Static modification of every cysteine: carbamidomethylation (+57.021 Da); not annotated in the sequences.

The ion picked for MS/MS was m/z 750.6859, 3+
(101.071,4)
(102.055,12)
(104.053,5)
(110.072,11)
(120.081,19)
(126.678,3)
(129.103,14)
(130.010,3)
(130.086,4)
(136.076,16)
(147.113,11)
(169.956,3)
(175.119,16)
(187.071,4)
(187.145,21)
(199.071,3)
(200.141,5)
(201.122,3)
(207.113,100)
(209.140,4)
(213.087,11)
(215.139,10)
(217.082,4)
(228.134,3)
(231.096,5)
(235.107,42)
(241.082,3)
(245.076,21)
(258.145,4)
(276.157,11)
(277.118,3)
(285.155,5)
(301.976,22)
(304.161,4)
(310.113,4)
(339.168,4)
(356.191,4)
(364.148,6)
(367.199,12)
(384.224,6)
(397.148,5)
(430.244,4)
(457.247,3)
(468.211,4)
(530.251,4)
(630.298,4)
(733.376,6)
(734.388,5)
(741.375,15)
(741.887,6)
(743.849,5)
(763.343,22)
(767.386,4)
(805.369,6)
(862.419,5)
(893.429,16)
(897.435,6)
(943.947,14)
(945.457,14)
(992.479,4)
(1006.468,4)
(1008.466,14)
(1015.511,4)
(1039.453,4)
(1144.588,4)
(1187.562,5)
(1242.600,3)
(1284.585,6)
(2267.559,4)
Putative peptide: SFETGEIVEAHSSLPSSSEEK
ID confidence: fairly confident
Also possible: n/a
Modified residues: none | Calculated monoisotopic mass: 2249.0336 Da | Bonds covered: 8 of 20 | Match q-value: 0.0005 | Residues whose order the peaks leave open: S1-F2, G5-I7, V8-A10, H11-L14, P15-E19
Assignments: y1 = 147.113 | y2 = 276.157 | y7 = 763.343 | y11 = 1187.562 | y14 2+ = 743.849 | y17 2+ = 893.429 | y18 2+ = 943.947 | y19 2+ = 1008.466 | b2 = 235.107 | b3 = 364.148 | y1-H2O = 129.103 | y1-NH3 = 130.086 | y2-H2O = 258.145 | y9-H2O = 945.457 | a2 = 207.113 | int(GE) = 187.071 | int(SE-H2O) = 199.071 | int(SL) = 201.122 | int(ET-H2O) = 213.087 | int(SE) = 217.082 | int(ET) = 231.096 | int(FE) = 277.118 | imm. E = 102.055 | imm. H = 110.072 | imm. F = 120.081

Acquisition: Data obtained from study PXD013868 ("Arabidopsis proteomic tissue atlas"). The specimen is from Arabidopsis thaliana. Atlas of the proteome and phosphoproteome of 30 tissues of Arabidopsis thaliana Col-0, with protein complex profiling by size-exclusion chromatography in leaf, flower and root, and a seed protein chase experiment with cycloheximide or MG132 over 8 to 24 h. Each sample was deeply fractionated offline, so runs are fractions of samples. The sample: strain: Columbia-0; genotype: wild type. Protease: trypsin. Mass spectrometer Q Exactive HF, fragmentation HCD.